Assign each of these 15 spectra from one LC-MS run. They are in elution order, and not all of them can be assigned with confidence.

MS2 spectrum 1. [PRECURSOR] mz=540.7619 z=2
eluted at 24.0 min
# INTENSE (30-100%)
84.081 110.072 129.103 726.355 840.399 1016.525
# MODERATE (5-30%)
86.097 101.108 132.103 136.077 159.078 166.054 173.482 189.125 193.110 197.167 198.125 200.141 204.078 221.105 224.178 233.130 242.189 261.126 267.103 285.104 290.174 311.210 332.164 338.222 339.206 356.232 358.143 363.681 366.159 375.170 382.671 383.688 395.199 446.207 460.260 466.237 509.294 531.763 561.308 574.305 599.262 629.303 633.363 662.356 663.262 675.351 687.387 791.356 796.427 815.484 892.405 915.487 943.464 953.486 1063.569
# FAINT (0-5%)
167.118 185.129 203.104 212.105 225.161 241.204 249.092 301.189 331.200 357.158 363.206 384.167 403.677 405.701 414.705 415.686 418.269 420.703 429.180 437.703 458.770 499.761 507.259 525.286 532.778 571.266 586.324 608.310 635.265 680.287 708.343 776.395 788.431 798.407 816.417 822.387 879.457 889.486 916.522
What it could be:
1. HM(+15.99)YSGAKTGL - firm
PTMs: oxidation on M2; Cleavages seen: 7 of 9; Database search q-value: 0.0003; Order not shown by the fragments: S4-A6
Peak identities: 84.081: imm K-NH3, 86.097: imm L/I, 101.108: imm K, 110.072: imm H, 132.103: y1, 136.077: imm Y, 189.125: y2, 221.105: b2-CH4SO, 285.104: b2, 290.174: y3, 384.167: b3-CH4SO, 418.269: y4, 437.703: b8-H2O²⁺, 531.763: p-H2O²⁺, 599.262: b6-CH4SO, 633.363: y7, 635.265: a6, 663.262: b6, 791.356: b7, 796.427: y8, 892.405: b8, 943.464: y9
Apparently also in the isolation window: KLNPYAKTM(+15.99) (2+), giving 166.054: y1, 242.189: b2, 267.103: y2, 356.232: b3, 395.199: y3, 466.237: y4, 629.303: y5, 687.387: b6, 726.355: y6, 815.484: b7, 840.399: y7, 953.486: y8

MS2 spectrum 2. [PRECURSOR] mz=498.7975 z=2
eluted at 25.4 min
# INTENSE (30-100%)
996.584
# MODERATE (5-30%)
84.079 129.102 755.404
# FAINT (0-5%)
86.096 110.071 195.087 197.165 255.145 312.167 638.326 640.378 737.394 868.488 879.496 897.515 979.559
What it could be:
1. KIDSKLGHV - good
PTMs: none; Cleavages seen: 6 of 8; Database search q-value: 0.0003; Order not shown by the fragments: S4-L6
Peak identities: 86.096: imm L/I, 110.071: imm H, 255.145: y2, 312.167: y3, 640.378: y6, 737.394: y7-H2O, 755.404: y7, 868.488: y8, 879.496: b8, 996.584: p

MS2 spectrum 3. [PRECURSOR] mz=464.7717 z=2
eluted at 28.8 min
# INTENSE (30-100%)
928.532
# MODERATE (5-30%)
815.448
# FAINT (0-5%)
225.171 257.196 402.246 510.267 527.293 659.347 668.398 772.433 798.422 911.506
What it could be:
1. RLAADGRGL - fair
2. RLQENLR - speculative
More than one sequence is compatible with the scan.
Peak identities, taking the likeliest candidate: 402.246: y4, 510.267: b5-NH3, 527.293: b5, 659.347: y7, 772.433: y8, 928.532: p

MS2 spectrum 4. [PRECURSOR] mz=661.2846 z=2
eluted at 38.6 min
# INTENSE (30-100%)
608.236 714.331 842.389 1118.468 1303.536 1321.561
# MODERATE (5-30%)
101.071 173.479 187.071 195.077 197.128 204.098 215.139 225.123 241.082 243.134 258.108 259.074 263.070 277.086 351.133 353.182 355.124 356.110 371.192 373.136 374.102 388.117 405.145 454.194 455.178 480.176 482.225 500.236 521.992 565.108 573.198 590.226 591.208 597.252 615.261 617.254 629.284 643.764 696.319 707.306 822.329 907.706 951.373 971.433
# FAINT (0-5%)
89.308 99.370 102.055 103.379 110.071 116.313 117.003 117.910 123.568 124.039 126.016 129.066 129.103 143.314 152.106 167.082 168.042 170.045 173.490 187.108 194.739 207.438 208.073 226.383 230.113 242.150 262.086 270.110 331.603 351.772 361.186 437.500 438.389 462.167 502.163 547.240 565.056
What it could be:
1. ELQEDVQEM(+15.99)NA - firm
PTMs: oxidation on M9; Cleavages seen: 8 of 10; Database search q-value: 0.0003; Order not shown by the fragments: E1-L2, N10-A11
Peak identities: 101.071: imm Q, 102.055: a1, 187.071: y2-NH3, 204.098: y2, 215.139: a2, 225.123: b2-H2O, 230.113: internal-QE-CO, 242.150: internal-LQ, 243.134: b2, 258.108: internal-QE, 259.074: internal-EM(+15.99)-H2O, 262.086: internal-M(+15.99)N, 277.086: internal-EM(+15.99), 351.133: y3, 353.182: b3-H2O, 355.124: internal-QED-H2O, 371.192: b3, 373.136: internal-QED, 405.145: internal-QEM(+15.99), 462.167: y4-H2O, 480.176: y4, 482.225: b4-H2O, 500.236: b4, 590.226: y5-H2O, 591.208: y5-NH3, 597.252: b5-H2O, 608.236: y5, 615.261: b5, 629.284: p-CH4SO²⁺, 696.319: b6-H2O, 707.306: y6, 714.331: b6, 822.329: y7, 842.389: b7, 951.373: y8, 971.433: b8, 1118.468: b9, 1321.561: p

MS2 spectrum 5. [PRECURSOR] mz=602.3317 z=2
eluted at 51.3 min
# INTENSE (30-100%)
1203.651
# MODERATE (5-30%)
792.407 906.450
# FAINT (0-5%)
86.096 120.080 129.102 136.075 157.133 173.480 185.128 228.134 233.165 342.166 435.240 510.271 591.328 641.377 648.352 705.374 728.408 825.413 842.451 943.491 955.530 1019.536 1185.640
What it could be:
1. ALLNSGGGVIRM(+15.99) - firm
PTMs: oxidation on M12; Cleavages seen: 7 of 11; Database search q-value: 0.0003; Order not shown by the fragments: A1-L2, G8-V9, I10-M12
Peak identities: 86.096: imm L/I, 157.133: a2, 185.128: b2, 435.240: y3, 510.271: y10²⁺, 591.328: y5, 641.377: y7-CH4SO, 648.352: y6, 705.374: y7, 728.408: y8-CH4SO, 792.407: y8, 842.451: y9-CH4SO, 906.450: y9, 955.530: y10-CH4SO, 1019.536: y10, 1203.651: p

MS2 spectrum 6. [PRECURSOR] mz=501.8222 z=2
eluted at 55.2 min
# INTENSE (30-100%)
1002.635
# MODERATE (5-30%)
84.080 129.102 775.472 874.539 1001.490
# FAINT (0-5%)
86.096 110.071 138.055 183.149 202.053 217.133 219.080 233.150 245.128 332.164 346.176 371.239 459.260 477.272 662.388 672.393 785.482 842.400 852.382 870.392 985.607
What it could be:
1. KVLGKPFTL - good
PTMs: none; Cleavages seen: 5 of 8; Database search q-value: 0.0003; Order not shown by the fragments: G4-K5, P6-F7, T8-L9
Peak identities: 84.080: imm K-NH3, 86.096: imm L/I, 233.150: y2, 459.260: y4-H2O, 477.272: y4, 662.388: y6, 775.472: y7, 874.539: y8, 1002.635: p

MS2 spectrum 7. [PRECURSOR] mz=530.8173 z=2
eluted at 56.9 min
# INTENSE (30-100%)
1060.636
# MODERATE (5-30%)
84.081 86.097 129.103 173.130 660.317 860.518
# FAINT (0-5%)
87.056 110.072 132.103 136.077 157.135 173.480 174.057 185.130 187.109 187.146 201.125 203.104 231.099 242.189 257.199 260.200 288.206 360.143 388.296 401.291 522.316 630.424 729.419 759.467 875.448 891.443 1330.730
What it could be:
1. SLTEELKKL - firm
PTMs: none; Cleavages seen: 6 of 8; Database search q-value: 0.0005; Order not shown by the fragments: S1-L2, E5-L6
Peak identities: 84.081: imm K-NH3, 86.097: imm L/I, 132.103: y1, 173.130: a2, 201.125: b2, 242.189: y2-H2O, 260.200: y2, 360.143: internal-TEE, 388.296: y3, 630.424: y5, 759.467: y6, 860.518: y7, 1060.636: p

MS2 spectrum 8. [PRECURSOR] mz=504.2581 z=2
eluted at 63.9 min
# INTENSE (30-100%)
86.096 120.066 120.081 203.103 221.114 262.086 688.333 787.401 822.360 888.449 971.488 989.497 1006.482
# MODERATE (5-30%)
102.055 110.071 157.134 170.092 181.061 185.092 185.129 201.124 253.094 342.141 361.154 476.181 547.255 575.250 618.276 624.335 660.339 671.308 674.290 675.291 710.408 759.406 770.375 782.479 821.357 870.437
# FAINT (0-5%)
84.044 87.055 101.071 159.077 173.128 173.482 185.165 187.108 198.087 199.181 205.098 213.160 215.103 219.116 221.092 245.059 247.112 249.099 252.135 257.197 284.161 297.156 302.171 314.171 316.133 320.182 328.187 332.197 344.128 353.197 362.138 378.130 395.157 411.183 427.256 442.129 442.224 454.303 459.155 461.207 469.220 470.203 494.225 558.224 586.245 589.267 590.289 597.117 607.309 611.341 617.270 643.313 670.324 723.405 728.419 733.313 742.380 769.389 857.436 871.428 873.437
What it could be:
1. NM(+15.99)VDVLVTT - firm
PTMs: oxidation on M2; Cleavages seen: 7 of 8; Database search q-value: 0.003; Order not shown by the fragments: N1-M2
Peak identities: 86.096: imm L/I, 87.055: a1, 102.055: y1-H2O, 120.066: y1, 173.128: internal-VT-CO, 185.165: internal-VL-CO, 187.108: internal-VD-CO, 198.087: b2-CH4SO, 201.124: internal-VT, 203.103: y2-H2O, 213.160: internal-VL, 215.103: internal-VD, 219.116: internal-M(+15.99)V-CO, 221.114: y2, 245.059: b2-NH3, 247.112: internal-M(+15.99)V, 262.086: b2, 297.156: b3-CH4SO, 302.171: y3-H2O, 314.171: internal-VDV, 320.182: y3, 328.187: internal-DVL, 344.128: b3-NH3, 361.154: b3, 362.138: internal-M(+15.99)VD, 427.256: internal-VDVL, 459.155: b4-NH3, 461.207: internal-M(+15.99)VDV, 476.181: b4, 547.255: a5, 558.224: b5-NH3, 575.250: b5, 624.335: b6-CH4SO, 660.339: a6, 670.324: b6-H2O, 671.308: b6-NH3, 688.333: b6, 723.405: b7-CH4SO, 728.419: y7-H2O, 759.406: a7, 769.389: b7-H2O, 770.375: b7-NH3, 787.401: b7, 870.437: b8-H2O, 871.428: b8-NH3, 888.449: b8

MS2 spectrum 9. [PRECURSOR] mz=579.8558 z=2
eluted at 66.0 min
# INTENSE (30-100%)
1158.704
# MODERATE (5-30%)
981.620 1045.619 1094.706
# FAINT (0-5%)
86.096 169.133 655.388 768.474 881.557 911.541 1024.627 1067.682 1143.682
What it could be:
1. M(+15.99)LIERIVRL - tentative
Peak identities: 86.096: imm L/I, 768.474: y6-NH3, 881.557: y7-NH3, 1158.704: p

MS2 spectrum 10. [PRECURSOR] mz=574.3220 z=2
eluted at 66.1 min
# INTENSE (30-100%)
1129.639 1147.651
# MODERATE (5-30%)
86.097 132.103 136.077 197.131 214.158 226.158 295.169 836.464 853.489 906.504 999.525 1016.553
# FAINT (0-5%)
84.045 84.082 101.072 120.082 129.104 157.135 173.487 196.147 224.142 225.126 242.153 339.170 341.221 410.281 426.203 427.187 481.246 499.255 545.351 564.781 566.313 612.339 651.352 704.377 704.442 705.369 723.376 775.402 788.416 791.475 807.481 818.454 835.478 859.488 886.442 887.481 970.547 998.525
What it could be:
1. QLDSPKALYL - firm
PTMs: none; Cleavages seen: 5 of 9; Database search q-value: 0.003; Order not shown by the fragments: Q1-L2, P5-L8
Peak identities: 84.045: imm Q-NH3, 84.082: imm K-NH3, 86.097: imm L/I, 101.072: a1, 132.103: y1, 136.077: imm Y, 214.158: a2, 224.142: b2-H2O, 225.126: b2-NH3, 242.153: b2, 295.169: y2, 339.170: b3-H2O, 410.281: internal-PKAL, 426.203: b4-H2O, 427.187: b4-NH3, 651.352: b6-H2O, 704.442: y6, 723.376: b7-NH3, 791.475: y7, 835.478: b8-H2O, 836.464: b8-NH3, 853.489: b8, 906.504: y8, 999.525: b9-NH3, 1016.553: b9, 1147.651: p

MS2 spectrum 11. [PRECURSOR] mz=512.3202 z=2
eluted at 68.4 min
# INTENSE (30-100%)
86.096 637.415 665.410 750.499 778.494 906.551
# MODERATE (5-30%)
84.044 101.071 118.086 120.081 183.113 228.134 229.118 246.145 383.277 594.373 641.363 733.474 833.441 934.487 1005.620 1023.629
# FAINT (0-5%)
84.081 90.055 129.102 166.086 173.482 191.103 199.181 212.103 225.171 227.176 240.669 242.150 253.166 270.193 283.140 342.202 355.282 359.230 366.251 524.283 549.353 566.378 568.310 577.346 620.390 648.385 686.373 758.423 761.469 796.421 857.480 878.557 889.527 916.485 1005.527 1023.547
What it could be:
1. RLIPNAIQV - firm
PTMs: none; Cleavages seen: 7 of 8; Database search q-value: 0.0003; Order not shown by the fragments: R1-L2
Peak identities: 84.044: imm Q-NH3, 86.096: imm L/I, 101.071: imm Q, 118.086: y1, 199.181: internal-LI-CO, 212.103: internal-PN, 227.176: internal-LI, 228.134: y2-H2O, 229.118: y2-NH3, 240.669: b4²⁺, 242.150: internal-IQ, 246.145: y2, 253.166: b2-NH3, 270.193: b2, 283.140: internal-PNA, 342.202: y3-NH3, 355.282: a3, 359.230: y3, 366.251: b3-NH3, 383.277: b3, 524.283: internal-PNAIQ, 566.378: a5, 577.346: b5-NH3, 594.373: b5, 637.415: a6, 641.363: y6, 648.385: b6-NH3, 665.410: b6, 750.499: a7, 761.469: b7-NH3, 778.494: b7, 878.557: a8, 889.527: b8-NH3, 906.551: b8, 1023.629: p

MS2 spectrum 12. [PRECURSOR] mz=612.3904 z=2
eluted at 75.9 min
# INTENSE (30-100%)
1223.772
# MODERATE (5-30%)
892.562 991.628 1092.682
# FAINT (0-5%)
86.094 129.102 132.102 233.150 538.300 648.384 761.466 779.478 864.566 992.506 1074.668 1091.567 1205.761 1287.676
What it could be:
1. KLLSHSLLVTL - good
PTMs: none; Cleavages seen: 4 of 10; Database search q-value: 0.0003; Order not shown by the fragments: K1-L7
Peak identities: 86.094: imm L/I, 132.102: y1, 233.150: y2, 648.384: b6-H2O, 761.466: b7-H2O, 779.478: b7, 864.566: a8, 892.562: b8, 991.628: b9, 1074.668: b10-H2O, 1092.682: b10, 1223.772: p

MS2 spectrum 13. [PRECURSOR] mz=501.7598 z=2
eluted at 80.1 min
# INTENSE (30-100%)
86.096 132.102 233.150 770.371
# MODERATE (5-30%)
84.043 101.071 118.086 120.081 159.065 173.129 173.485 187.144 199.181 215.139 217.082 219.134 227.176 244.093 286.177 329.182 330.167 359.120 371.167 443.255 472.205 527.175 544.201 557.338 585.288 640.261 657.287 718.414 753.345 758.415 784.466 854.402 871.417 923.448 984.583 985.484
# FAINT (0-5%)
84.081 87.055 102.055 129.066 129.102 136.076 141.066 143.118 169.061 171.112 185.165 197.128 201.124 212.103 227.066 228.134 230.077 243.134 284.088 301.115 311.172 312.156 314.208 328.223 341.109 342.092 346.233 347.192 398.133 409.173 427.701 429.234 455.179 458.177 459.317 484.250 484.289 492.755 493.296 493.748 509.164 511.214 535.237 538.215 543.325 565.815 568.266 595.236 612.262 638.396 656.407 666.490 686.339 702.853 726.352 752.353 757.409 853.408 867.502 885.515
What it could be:
1. GQDNELITL - firm
PTMs: none; Cleavages seen: 5 of 8; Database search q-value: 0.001; Order not shown by the fragments: G1-D3, N4-E5
Peak identities: 84.043: imm E-H2O, 86.096: imm L/I, 87.055: imm N, 101.071: imm Q, 102.055: imm E, 132.102: y1, 169.061: b2-NH3, 199.181: internal-LI-CO, 215.139: y2-H2O, 227.176: internal-LI, 230.077: internal-DN, 233.150: y2, 243.134: internal-EL, 244.093: internal-QD, 284.088: b3-NH3, 301.115: b3, 328.223: y3-H2O, 341.109: internal-DNE-H2O, 346.233: y3, 359.120: internal-DNE, 398.133: b4-NH3, 459.317: y4, 472.205: internal-DNEL, 492.755: p-H2O²⁺, 527.175: b5-NH3, 544.201: b5, 640.261: b6-NH3, 657.287: b6, 752.353: b7-H2O, 753.345: b7-NH3, 770.371: b7, 853.408: b8-H2O, 854.402: b8-NH3, 871.417: b8

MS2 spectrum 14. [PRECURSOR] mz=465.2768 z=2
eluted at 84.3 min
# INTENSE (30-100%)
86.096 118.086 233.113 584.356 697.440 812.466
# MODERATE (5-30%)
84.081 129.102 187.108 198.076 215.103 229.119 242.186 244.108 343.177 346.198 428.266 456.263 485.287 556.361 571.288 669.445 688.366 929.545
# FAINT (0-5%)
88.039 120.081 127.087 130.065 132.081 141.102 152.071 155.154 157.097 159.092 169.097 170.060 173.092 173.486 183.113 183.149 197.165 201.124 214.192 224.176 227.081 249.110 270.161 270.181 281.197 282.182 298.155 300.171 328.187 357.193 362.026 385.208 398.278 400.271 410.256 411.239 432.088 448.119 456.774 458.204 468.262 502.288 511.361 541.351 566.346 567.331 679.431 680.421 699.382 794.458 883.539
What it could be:
1. KLWGVIDV - firm
PTMs: none; Cleavages seen: 6 of 7; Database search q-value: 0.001; Order not shown by the fragments: K1-L2
Peak identities: 84.081: imm K-NH3, 86.096: imm L/I, 88.039: imm D, 118.086: y1, 129.102: internal-GV-CO, 157.097: internal-GV, 159.092: imm W, 201.124: internal-ID-CO, 214.192: a2, 215.103: y2-H2O, 224.176: b2-H2O, 229.119: internal-ID, 233.113: y2, 242.186: b2, 244.108: internal-WG, 270.181: internal-GVI, 300.171: internal-LW, 328.187: y3-H2O, 343.177: internal-WGV, 346.198: y3, 357.193: internal-LWG, 385.208: internal-GVID, 400.271: a3, 410.256: b3-H2O, 411.239: b3-NH3, 428.266: b3, 456.263: internal-LWGV, 468.262: b4-NH3, 485.287: b4, 502.288: y5, 556.361: a5, 566.346: b5-H2O, 567.331: b5-NH3, 584.356: b5, 669.445: a6, 679.431: b6-H2O, 688.366: y6, 697.440: b6, 794.458: b7-H2O, 812.466: b7, 929.545: p

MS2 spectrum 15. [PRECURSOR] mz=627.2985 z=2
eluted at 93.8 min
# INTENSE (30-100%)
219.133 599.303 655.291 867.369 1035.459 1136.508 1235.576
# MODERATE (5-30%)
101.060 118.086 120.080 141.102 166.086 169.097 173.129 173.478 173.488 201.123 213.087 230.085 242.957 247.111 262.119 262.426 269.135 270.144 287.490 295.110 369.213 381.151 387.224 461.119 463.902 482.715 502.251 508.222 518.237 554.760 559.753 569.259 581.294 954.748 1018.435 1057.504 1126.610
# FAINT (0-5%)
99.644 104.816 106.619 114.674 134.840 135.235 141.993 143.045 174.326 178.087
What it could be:
1. VM(+15.99)FNFPDPATV - firm
PTMs: oxidation on M2; Cleavages seen: 7 of 10; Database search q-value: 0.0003; Order not shown by the fragments: V1-M2, F3-N4, P8-A9
Peak identities: 118.086: y1, 120.080: imm F, 141.102: internal-PA-CO, 169.097: internal-PA, 201.123: y2-H2O, 213.087: internal-PD, 219.133: y2, 247.111: b2, 262.119: internal-FN, 270.144: internal-PAT, 295.110: internal-M(+15.99)F, 369.213: y4-H2O, 387.224: y4, 502.251: y5, 508.222: b4, 581.294: y6-H2O, 599.303: y6, 655.291: b5, 867.369: b7, 1018.435: b9-NH3, 1035.459: b9, 1136.508: b10

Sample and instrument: Organism of origin: Homo sapiens. Sample conditions: run type: fraction series; strain: SK-N-MC expressing HLA-A*02:01; material: cells; health: Ewing sarcoma; treatment: untreated; extract: HLA class I peptides (bb7.2 immunoprecipitation); fraction: 3. No digest: the peptides were measured without adding a protease. Acquisition instrument: Orbitrap Fusion.